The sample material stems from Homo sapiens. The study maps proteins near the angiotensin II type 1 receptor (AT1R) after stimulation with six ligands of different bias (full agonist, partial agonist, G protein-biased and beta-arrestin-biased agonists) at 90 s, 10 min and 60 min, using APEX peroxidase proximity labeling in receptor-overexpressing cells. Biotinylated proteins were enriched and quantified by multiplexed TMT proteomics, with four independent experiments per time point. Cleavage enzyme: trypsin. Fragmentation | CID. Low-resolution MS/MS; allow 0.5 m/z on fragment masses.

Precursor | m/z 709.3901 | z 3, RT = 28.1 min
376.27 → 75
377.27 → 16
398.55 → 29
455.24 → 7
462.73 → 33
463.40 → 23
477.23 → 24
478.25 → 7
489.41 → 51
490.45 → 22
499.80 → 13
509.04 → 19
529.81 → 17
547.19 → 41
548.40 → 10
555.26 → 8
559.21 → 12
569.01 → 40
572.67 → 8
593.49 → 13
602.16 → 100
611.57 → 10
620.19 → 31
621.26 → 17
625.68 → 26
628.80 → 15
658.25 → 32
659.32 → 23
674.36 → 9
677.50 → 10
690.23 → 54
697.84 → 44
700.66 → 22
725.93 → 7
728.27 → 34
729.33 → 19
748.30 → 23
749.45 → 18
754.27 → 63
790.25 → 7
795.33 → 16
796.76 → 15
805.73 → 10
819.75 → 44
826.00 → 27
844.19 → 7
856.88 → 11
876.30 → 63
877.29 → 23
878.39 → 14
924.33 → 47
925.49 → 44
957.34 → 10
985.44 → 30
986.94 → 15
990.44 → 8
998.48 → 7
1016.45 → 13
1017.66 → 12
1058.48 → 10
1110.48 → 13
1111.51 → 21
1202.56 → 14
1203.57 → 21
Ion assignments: 602.16 = y8^2 or y3-H2O; 376.27 = y1; 876.30 = b13^2; 754.27 = b11^2; 690.23 = b10^2; 489.41 = y2; 924.33 = b6; 819.75 = b12^2; 569.01 = b8^2; 462.73 = b6^2; 658.25 = b4; 620.19 = y3; 625.68 = b9^2; 748.30 = y4; 490.45 = y2+i; 621.26 = y3+i; 795.33 = b5; 377.27 = y1+i; 1202.56 = y8; 559.21 = b3; 990.44 = y6; 725.93 = y10-H2O^2
Match: (+229.16)-TEVVHEPDIEQMLK(+229.16) (99%)
PTMs: a TMT 6/10/11-plex tag on the N-terminus and a TMT 6/10/11-plex tag on K14
Theoretical neutral mass: 2125.1495 Da
Bond coverage: 10 of 13
Species: Homo sapiens
Precursor neutral mass: 2125.148 Da